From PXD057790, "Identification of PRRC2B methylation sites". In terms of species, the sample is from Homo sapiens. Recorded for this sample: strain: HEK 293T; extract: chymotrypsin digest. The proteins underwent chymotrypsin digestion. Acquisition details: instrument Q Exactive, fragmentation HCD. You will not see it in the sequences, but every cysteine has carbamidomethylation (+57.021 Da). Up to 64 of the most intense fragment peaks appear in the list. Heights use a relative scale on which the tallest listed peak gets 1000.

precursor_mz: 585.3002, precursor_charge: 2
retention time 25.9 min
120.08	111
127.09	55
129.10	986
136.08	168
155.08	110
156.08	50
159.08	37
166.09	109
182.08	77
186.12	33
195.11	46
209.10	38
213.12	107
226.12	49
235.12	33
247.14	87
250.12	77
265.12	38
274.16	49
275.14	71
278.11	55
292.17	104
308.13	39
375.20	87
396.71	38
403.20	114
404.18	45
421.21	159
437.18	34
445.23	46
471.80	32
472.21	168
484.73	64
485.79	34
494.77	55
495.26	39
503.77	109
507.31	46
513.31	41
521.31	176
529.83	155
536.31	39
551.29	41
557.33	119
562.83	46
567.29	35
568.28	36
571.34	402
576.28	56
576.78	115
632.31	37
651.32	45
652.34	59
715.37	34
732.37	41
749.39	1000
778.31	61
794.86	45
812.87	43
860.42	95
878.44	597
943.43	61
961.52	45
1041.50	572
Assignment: KYEPTNVRY, 0.99
Elemental formula: C53H80N14O16; Share of listed intensity explained: 44%; Bonds covered: 6 of 8; Protein match: General transcription factor 3C polypeptide 3 (GTF3C3, Q9Y5Q9); Protein positions: 245-253
Peak assignments: y1 at 182.08, y4 at 551.29, y5 at 652.34, y6 at 749.39, y6^2 at 375.20, y7 at 878.44, y8 at 1041.50, b2 at 292.17, b3 at 421.21, b8^2 at 494.77, y6-17 at 732.37, y7-18 at 860.42, b2-18 at 274.16, b2-17 at 275.14, b3-18 at 403.20, b3-17 at 404.18, imm Y at 136.08